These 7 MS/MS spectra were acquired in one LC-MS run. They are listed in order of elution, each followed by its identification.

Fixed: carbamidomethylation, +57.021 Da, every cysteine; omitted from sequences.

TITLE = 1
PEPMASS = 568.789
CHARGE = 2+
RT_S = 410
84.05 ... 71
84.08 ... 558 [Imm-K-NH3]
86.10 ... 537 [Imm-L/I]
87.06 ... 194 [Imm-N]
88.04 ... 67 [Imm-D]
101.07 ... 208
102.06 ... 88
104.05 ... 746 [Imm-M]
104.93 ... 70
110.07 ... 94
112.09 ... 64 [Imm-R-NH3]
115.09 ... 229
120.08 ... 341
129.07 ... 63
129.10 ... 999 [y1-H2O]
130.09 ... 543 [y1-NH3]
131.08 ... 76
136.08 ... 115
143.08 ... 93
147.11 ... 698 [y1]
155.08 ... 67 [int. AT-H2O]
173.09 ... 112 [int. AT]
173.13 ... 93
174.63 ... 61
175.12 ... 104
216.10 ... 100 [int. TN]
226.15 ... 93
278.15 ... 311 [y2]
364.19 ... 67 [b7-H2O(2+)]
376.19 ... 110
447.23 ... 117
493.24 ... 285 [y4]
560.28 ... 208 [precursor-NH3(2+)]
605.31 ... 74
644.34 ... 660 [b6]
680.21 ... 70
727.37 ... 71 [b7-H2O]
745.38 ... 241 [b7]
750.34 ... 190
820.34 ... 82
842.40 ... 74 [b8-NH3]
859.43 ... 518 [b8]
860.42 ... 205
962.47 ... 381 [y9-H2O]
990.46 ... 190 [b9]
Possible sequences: {"RISATDTNMK": 0.90}
Formula: C45H81N15O17S | Residues whose order the peaks leave open: R1-D6

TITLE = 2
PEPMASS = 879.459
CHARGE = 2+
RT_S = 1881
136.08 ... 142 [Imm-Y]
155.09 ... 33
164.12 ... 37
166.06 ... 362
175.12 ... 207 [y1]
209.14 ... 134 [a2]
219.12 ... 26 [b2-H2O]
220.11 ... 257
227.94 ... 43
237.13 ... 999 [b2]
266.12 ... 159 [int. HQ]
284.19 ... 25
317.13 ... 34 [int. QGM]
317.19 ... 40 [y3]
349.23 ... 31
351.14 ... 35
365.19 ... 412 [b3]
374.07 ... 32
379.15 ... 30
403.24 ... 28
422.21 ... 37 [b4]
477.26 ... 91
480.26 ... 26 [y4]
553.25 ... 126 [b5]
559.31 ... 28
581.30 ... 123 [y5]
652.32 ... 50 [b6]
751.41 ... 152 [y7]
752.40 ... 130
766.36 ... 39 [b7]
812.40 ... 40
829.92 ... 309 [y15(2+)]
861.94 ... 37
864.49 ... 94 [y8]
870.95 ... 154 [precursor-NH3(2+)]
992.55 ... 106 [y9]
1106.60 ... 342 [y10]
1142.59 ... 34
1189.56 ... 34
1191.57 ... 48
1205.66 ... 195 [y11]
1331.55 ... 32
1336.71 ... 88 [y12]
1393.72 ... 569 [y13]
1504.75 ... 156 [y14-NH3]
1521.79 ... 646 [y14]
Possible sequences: {"VHQGMVNQLAVTYAAR": 0.99}
Formula: C76H124N24O22S | Residues whose order the peaks leave open: A10-V11

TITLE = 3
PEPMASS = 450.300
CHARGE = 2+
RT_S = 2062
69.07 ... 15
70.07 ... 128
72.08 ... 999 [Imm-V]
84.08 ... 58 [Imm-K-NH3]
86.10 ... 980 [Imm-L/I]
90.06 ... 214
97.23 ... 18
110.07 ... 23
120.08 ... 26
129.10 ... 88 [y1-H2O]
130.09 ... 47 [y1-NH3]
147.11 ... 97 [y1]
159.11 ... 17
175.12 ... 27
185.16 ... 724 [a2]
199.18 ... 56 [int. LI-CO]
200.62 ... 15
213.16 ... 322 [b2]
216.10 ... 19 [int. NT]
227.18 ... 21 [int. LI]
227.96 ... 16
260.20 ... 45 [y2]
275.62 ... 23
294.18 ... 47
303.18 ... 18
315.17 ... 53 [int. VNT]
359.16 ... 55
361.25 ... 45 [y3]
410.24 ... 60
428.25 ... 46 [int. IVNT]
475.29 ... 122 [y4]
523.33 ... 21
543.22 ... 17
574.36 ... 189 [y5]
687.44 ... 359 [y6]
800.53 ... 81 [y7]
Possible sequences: {"VLIVNTLK": 0.99}
Formula: C42H78N10O11 | Residues whose order the peaks leave open: none

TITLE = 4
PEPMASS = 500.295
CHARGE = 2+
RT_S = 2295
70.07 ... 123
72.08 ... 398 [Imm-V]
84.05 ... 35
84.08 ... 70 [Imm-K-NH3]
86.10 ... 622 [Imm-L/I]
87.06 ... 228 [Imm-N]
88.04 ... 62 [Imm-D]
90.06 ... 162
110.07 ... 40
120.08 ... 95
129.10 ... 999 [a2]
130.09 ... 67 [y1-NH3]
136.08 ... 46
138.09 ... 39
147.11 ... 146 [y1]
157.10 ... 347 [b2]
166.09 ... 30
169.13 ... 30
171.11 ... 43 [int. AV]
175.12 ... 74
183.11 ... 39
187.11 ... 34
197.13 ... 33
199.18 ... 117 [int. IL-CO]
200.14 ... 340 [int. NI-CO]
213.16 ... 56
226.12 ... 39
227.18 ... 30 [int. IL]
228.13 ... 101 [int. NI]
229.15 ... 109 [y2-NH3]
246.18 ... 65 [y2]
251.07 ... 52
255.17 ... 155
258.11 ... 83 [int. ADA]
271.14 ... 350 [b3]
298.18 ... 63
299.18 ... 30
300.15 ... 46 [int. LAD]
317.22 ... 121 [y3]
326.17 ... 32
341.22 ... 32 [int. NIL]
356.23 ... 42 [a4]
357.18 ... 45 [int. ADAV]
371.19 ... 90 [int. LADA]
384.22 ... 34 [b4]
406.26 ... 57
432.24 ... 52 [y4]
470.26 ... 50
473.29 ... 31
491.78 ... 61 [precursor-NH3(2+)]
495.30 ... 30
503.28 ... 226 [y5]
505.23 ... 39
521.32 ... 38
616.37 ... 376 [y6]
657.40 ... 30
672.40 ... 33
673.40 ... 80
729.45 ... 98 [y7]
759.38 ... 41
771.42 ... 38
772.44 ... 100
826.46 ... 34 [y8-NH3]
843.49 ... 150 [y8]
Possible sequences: {"GVNILADAVK": 0.99}
Formula: C44H78N12O14 | Residues whose order the peaks leave open: G1-V2

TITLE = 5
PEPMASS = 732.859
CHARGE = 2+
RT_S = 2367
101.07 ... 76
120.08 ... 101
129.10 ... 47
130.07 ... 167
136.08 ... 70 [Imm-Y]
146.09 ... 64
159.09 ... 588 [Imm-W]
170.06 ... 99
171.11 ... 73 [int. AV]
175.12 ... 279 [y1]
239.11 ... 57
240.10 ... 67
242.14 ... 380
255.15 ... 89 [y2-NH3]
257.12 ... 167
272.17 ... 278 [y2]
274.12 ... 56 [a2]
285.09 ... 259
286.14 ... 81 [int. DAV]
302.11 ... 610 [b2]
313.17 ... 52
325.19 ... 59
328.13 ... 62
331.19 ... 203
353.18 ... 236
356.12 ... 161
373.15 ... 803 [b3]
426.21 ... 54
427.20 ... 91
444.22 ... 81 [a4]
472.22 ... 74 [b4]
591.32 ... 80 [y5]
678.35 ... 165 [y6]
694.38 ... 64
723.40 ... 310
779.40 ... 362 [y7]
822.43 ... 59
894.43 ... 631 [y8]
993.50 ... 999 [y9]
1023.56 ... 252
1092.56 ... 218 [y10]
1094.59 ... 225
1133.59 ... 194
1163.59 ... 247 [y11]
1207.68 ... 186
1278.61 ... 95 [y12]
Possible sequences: {"WDAVVDTSGYVPR": 0.99}
Formula: C66H97N17O21 | Residues whose order the peaks leave open: G9-V11

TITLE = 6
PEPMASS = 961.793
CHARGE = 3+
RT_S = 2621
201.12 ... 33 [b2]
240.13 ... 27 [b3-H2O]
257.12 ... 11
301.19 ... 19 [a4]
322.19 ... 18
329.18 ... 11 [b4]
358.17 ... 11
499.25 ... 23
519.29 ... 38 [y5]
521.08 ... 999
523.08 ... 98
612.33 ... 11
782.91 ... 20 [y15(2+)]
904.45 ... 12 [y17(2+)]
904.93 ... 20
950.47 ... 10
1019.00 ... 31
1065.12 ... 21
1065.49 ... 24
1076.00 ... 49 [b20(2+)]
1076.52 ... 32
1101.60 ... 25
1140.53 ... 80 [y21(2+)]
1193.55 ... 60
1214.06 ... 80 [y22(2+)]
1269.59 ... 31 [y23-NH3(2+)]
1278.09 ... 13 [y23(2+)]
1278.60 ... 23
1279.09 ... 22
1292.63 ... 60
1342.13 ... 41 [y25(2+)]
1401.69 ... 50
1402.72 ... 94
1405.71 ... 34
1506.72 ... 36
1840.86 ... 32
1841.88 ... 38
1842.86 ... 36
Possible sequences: {"VTGAQFEDDLNERPMGGYAVVDVSASR": 0.90}
Formula: C122H191N35O44S | Residues whose order the peaks leave open: V1-T2, G3-A4, E7-L10, N11-E12, R13-V20, V21-D22, V23-R27
Looks chimeric with: SGASLTLVQDESQANVFR, charge 2, m/z 961.49; its peaks: y2 322.19, y8 950.47, y9 1065.49, y10 1193.55, y11 1292.63, y12 1405.71

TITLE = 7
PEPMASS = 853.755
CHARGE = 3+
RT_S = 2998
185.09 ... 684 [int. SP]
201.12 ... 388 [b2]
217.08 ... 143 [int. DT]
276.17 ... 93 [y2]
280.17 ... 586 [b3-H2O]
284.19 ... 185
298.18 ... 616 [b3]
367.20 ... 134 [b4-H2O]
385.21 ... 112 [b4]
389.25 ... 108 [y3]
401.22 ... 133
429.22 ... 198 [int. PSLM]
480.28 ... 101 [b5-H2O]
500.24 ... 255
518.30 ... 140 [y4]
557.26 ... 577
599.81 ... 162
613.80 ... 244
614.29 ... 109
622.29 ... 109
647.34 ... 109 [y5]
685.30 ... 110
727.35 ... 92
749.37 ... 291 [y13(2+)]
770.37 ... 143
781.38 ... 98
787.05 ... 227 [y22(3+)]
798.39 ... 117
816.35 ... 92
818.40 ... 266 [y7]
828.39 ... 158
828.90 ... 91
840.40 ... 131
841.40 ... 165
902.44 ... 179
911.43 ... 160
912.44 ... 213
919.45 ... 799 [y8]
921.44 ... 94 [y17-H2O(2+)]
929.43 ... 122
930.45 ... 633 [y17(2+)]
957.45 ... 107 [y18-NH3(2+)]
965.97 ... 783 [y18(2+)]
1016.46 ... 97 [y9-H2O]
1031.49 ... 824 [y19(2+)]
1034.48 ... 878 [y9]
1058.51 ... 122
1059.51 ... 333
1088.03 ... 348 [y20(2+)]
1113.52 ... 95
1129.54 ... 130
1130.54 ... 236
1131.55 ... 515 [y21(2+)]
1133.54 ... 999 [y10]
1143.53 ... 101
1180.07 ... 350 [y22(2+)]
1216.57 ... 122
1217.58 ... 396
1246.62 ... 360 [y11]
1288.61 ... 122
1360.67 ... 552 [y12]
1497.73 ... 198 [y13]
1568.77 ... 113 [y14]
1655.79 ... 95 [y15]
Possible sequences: {"LSPSLMAGFSAHNIVDTGNEELTR": 0.99}
Formula: C109H175N31O38S | Residues whose order the peaks leave open: L1-S2, G8-F9, G18-N19, T23-R24

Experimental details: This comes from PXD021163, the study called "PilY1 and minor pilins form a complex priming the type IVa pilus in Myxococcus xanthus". This one is from Myxococcus xanthus DK 1622. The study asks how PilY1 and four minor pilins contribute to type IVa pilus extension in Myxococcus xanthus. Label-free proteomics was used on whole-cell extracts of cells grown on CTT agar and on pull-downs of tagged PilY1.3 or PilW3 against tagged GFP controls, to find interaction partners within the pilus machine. Experimental condition: strain: DK1622 derivative. Digested with trypsin. MS/MS acquired on Q Exactive.